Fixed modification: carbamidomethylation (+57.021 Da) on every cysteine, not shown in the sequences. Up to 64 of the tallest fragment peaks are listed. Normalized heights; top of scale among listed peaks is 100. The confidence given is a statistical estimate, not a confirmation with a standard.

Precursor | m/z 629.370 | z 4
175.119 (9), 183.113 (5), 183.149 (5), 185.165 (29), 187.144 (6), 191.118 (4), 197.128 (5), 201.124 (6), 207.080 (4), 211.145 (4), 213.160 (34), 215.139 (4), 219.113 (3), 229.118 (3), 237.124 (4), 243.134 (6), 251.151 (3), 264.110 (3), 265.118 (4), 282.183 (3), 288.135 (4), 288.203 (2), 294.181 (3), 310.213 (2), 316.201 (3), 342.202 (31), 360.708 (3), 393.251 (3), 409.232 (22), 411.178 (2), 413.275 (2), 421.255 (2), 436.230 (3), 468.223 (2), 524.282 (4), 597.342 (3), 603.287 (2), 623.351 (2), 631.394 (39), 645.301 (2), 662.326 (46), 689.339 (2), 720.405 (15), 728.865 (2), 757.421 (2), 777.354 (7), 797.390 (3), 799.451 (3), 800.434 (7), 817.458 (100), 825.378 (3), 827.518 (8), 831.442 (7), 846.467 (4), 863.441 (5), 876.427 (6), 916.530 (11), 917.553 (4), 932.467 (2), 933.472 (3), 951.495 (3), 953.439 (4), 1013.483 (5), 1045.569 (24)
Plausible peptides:
* YVPLSLKNVDKVLEVPPVVYSR (90%)
Formula: C118H192N28O32
Calculated monoisotopic mass: 2513.4257 Da
Share of listed intensity explained: 43%
Cleavages seen: 7 of 21
Source protein: Cytosolic acyl coenzyme A thioester hydrolase (ACOT7, O00154)
Protein positions: 162-183
Residues whose order the peaks leave open: Y1-L13, V19-S21
Fragment annotation:
  175.12 y1
  294.18 int. VPP
  310.21 int. VPL
  342.20 int. VLE
  360.71 y6^2
  393.25 int. VPPV
  409.23 y7^2
  524.28 y4
  623.35 y5
  720.41 y6
  799.45 y7-H2O
  800.43 y7-NH3
  817.46 y7
  916.53 y8
  1045.57 y9

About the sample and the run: The biological source of the sample is Homo sapiens. Recorded for this sample: material: colon mucosa biopsy (sigmoid); clinical group: ulcerative colitis (non-inflamed tissue); method: nanoLC C18, Q Exactive Plus, positive DDA, label-free. Fragmentation used: HCD.